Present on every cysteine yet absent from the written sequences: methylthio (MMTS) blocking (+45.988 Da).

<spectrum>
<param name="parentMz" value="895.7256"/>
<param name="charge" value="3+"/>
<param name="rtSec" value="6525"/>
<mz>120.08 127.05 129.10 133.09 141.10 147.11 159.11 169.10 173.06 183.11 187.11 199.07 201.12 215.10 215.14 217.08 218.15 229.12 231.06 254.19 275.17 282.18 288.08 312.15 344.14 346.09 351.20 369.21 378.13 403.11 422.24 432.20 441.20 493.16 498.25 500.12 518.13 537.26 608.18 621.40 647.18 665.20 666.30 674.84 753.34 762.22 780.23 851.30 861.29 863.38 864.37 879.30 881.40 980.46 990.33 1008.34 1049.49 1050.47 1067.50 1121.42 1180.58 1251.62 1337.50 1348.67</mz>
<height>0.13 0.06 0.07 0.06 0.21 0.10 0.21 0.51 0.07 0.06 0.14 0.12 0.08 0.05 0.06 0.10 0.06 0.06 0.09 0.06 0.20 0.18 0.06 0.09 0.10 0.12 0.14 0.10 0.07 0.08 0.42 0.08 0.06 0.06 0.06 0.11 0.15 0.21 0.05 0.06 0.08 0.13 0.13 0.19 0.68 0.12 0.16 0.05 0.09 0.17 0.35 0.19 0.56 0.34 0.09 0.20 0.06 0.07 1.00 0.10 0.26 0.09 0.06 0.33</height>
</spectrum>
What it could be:
- GDDDDFDVEISEPAISVQSEDFGAK - 99%
Mods: none
Intensity explained: 92%
Cleavages seen: 22 of 24
Fragment ions: 120.08 imm. F | 129.10 y1-H2O | 141.10 internal PA-CO | 147.11 y1 | 159.11 internal SV-CO | 169.10 internal PA | 173.06 b2 | 187.11 internal SV | 199.07 internal SE-H2O | 201.12 y2-NH3 | 215.10 internal DV | 217.08 internal SE | 218.15 y2 | 229.12 internal VE | 231.06 internal DD | 275.17 y3 | 282.18 internal PAI | 288.08 b3 | 344.14 internal DVE | 346.09 internal DDD | 369.21 internal PAIS | 378.13 internal DDF | 403.11 b4 | 422.24 y4 | 432.20 y8-H2O++ | 441.20 y8++ | 493.16 internal DDDF | 500.12 b5-H2O | 518.13 b5 | 537.26 y5 | 665.20 b6 | 666.30 y6 | 674.84 y13++ | 753.34 y7 | 762.22 b7-H2O | 780.23 b7 | 851.30 a8 | 861.29 b8-H2O | 863.38 y8-H2O | 864.37 y8-NH3 | 879.30 b8 | 881.40 y8 | 980.46 y9 | 990.33 b9-H2O | 1008.34 b9 | 1049.49 y10-H2O | 1050.47 y10-NH3 | 1067.50 y10 | 1121.42 b10 | 1180.58 y11 | 1251.62 y12 | 1337.50 b12 | 1348.67 y13

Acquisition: The biological source of the sample is Marchantia polymorpha. Peptides were produced with trypsin as the protease. Acquired on Orbitrap Exploris 480 with HCD.